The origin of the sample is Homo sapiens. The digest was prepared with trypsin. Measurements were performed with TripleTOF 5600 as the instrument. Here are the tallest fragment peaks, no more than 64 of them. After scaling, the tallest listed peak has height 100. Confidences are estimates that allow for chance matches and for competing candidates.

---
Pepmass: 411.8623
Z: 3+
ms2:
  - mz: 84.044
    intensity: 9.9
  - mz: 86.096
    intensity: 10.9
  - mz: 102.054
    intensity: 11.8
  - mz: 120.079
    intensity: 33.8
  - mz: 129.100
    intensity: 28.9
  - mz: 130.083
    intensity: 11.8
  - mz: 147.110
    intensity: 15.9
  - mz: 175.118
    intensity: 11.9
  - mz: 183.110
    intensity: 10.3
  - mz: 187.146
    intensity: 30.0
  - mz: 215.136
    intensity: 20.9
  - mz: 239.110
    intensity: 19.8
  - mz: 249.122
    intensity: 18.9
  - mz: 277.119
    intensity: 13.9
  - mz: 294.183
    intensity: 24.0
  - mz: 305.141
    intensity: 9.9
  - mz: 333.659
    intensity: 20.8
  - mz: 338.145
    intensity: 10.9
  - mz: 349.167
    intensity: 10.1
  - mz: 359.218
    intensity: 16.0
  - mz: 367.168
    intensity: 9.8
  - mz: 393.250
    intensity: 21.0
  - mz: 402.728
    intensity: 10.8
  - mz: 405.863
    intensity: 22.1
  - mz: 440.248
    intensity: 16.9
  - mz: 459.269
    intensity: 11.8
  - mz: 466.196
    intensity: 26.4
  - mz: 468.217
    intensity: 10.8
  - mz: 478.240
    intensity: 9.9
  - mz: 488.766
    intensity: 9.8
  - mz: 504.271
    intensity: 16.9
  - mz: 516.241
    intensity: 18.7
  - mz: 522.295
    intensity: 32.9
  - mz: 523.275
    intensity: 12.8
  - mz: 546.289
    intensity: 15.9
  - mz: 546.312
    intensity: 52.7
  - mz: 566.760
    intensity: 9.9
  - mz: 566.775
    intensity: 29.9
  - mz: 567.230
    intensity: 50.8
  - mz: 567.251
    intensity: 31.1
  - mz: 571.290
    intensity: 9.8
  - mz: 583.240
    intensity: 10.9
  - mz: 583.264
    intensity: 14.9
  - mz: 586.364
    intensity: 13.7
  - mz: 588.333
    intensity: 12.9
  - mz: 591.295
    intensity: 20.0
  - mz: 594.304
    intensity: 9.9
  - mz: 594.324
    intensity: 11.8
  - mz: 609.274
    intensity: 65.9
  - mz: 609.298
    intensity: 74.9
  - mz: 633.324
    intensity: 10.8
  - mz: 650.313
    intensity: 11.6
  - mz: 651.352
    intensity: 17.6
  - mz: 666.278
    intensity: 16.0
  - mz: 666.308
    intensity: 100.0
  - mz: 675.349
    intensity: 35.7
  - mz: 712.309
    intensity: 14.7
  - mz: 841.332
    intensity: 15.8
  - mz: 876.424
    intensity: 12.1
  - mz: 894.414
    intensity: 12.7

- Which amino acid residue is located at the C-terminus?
  Lysine, K.

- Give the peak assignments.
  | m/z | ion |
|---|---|
| 120.079 | imm F |
| 522.295 | y(4)+ |
| 294.183 | y(2)+ |
| 405.863 | prec-H2O+++ |
| 393.250 | y(3)+ |
| 516.241 | y(8)++ |
| 504.271 | y(4)-H2O+ |
| 147.110 | y(1)+ |
| 841.332 | b(7)+ |
| 894.414 | y(7)+ |
| 876.424 | y(7)-H2O+ |
| 102.054 | imm E |
| 130.083 | y(1)-NH3+ |
| 583.240 | b(5)+ |
| 633.324 | y(5)-H2O+ |
| 468.217 | b(4)+ |
| 84.044 | imm E-H2O |
| 566.760 | y(9)++ |
| 367.168 | internal-THQ |

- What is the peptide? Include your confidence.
  TTHQDEEVFK
Confidence in the match: 0.99
Could also be: none close

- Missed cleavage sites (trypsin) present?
  No.

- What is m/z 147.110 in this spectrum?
  The annotation at m/z 147.110 is y(1)+, which stands for the last residue (K), charge 1+.